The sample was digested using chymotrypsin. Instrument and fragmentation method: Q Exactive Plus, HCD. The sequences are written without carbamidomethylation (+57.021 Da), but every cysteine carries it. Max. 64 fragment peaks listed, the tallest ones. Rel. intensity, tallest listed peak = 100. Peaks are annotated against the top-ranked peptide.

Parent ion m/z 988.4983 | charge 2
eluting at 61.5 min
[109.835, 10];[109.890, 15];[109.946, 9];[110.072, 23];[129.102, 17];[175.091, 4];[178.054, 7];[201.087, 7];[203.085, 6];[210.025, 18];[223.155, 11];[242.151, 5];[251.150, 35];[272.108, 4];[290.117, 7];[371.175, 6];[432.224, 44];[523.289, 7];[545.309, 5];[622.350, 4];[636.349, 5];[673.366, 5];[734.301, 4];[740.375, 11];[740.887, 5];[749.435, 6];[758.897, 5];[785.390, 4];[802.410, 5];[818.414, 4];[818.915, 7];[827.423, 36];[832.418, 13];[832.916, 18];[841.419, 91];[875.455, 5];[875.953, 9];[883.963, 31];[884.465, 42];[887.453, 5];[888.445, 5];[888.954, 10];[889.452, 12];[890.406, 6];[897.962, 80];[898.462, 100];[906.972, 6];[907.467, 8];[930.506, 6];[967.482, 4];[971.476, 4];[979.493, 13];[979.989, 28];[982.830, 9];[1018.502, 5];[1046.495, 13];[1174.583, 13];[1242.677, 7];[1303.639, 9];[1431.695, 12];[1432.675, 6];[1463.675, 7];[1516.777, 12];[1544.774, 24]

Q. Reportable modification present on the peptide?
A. The answer is no.

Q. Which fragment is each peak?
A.
ion	m/z
y3	432.224
y4	545.309
y5	673.366
y6	802.410
y7	930.506
y15^2+	887.453
b2	203.085
b3	290.117
b7	734.301
b8	890.406
b10	1046.495
b11	1174.583
b12	1303.639
b13	1431.695
b14	1544.774
b15^2+	841.419
b16^2+	897.962
y6-17	785.390
b3-18	272.108
b4-18	371.175
b15-18^2+	832.418
b16-18^2+	888.954
b16-17^2+	889.452
a2	175.091
a10	1018.502
a14	1516.777
precursor-18^2+	979.493
precursor-17^2+	979.989
int. LH-28	223.155
int. QL	242.151
int. LH	251.150
imm H	110.072
b15-18^2+ isotope	832.916
b16^2+ isotope	898.462

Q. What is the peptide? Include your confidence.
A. MASVETDRGVKEQLHLY 99%

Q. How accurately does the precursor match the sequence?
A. The calculated m/z equals 988.4989; accordingly, the error equals -0.6 ppm.

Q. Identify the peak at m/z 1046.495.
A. m/z 1046.495, ion b10, the first 10 residues (MASVETDRGV), charge 1+.

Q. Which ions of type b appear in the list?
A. b2, b3, b7, b8, b10, b11, b12, b13, b14, b15 and b16.

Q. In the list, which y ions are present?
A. y3, y4, y5, y6, y7 and y15.